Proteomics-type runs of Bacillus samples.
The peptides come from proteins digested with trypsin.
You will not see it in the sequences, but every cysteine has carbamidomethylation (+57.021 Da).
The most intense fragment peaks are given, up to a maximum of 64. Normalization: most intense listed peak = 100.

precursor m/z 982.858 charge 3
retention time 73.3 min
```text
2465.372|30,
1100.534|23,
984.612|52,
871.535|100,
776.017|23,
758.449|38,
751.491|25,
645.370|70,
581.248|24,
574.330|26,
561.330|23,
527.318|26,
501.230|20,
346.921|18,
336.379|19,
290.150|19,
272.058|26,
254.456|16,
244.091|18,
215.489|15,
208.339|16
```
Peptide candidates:
#1 GNIDTRLQKLETEDYDAIILAAAGLSR (prob. 60%)
#2 something else (prob. 40%)
Assigned peaks: {"b5": 501.23, "b10-H2O++": 561.33, "y6": 574.33, "y7": 645.37, "y8": 758.45, "y9": 871.54, "y10": 984.61}